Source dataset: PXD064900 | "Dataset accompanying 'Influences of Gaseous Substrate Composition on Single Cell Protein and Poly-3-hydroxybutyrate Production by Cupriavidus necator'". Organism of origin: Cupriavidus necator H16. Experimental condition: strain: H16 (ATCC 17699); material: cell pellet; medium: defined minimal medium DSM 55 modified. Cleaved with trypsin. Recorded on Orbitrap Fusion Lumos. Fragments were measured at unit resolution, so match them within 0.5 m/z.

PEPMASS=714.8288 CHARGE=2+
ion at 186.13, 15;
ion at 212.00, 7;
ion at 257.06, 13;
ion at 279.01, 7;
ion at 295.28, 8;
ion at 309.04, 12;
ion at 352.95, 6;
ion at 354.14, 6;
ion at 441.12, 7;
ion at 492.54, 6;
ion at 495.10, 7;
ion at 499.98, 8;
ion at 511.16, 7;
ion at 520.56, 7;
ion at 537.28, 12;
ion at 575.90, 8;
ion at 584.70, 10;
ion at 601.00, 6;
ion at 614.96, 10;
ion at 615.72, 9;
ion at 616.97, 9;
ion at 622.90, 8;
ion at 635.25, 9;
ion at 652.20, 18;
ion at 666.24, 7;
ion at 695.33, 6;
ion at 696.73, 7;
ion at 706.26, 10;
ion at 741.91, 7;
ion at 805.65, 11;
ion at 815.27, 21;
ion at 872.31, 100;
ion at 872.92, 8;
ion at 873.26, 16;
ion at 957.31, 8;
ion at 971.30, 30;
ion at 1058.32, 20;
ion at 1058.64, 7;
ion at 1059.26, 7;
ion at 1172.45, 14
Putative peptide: ANANSVGYDTNFR 0.99
Elemental formula: C60H89N19O22
Calculated monoisotopic mass: 1427.6430 Da
Precursor mass error: +0.1 ppm
Explained intensity: 54%
Bond coverage: 8 of 12
From protein: Bifunctional purine biosynthesis protein PurH (purH, Q0KEC0)
Protein positions: 159-171
Species: Cupriavidus necator
Residues the ladder does not order: A1-N2, T10-R13
Explained peaks: 537.28 y4, 652.20 y5 +D, 815.27 y6 +Y, 872.31 y7 +G, 971.30 y8 +V, 1058.32 y9 +S, 1172.45 y10 +N, 186.13 b2 +AN, 257.06 b3 +A, 635.25 y5-NH3, 352.95 b4-H2O, 441.12 b5-NH3